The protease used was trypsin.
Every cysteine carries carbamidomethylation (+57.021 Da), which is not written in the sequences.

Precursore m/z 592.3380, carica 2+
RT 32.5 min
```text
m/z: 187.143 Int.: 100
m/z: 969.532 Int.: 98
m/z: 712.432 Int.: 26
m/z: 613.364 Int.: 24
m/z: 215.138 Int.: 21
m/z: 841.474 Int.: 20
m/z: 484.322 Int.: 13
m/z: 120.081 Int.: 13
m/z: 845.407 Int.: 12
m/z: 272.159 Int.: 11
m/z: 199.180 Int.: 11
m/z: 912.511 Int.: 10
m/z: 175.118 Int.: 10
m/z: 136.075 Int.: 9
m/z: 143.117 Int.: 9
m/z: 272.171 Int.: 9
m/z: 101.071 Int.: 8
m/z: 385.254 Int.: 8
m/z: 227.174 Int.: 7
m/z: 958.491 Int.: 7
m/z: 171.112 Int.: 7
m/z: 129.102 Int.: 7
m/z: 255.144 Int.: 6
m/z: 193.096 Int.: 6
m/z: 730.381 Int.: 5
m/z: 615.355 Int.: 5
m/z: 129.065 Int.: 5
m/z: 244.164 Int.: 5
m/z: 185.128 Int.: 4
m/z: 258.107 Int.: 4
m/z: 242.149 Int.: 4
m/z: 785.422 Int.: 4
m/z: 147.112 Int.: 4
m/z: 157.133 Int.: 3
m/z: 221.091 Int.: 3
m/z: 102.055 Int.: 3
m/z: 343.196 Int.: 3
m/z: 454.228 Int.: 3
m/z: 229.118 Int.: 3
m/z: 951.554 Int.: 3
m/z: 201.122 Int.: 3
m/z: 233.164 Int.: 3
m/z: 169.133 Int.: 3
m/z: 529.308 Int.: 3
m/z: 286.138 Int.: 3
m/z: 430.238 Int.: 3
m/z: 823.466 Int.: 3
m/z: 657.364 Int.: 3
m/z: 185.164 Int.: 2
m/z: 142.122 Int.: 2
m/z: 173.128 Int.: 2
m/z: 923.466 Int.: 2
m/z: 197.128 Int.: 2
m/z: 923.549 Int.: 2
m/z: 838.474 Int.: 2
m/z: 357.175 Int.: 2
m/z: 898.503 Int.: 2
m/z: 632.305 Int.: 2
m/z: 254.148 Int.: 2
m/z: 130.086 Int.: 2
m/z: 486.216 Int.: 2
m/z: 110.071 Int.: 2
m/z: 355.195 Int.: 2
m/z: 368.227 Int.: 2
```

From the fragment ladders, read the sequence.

Precursor record: m/z 592.3380 | charge 2+ | neutral mass 1182.661 Da.

Stepping through the y ions from the C-terminus, beginning from water plus a proton (19.018):
y1 175.118: +156.100 = R
y2 272.171: +97.053 = P
y3 385.254: +113.083 = L/I
y4 484.322: +99.068 = V
y5 613.364: +129.042 = E
y6 712.432: +99.068 = V
y7 841.474: +129.042 = E
y 969.532: +128.058 = a gap consistent with Q, or A + G
Remaining mass between the last y ion and MH+: 214.14 = a gap consistent with L/I + T

b series, N-terminal end first, starting from the mass of a proton (1.007):
b2 215.138: +214.131 = a gap consistent with L/I + T
b3 272.159: +57.021 = G
b4 343.196: +71.037 = A

Combined: {214.131}GAEVEVLPR. These steps give only the mass of each gap. L is written for L/I.

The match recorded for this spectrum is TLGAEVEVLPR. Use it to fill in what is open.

214.131 = TL (calculated 214.132)
The peptide's calculated mass is 1182.661 Da.

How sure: high
Peaks accounted for:
101.071  internal GA-CO
102.055  imm(E)
129.065  internal GA
143.117  internal LG-CO
171.112  internal LG
175.118  y1+
187.143  a2+
197.128  b2-H2O+
201.122  internal EV-CO
215.138  b2+
229.118  internal EV
242.149  internal LGA
244.164  a3+
254.148  b3-H2O+
255.144  y2-NH3+
258.107  internal GAE
272.159  b3+
272.171  y2+
343.196  b4+
357.175  internal GAEV
368.227  y3-NH3+
385.254  y3+
454.228  b5-H2O+
484.322  y4+
613.364  y5+
712.432  y6+
823.466  y7-H2O+
841.474  y7+
969.532  y9+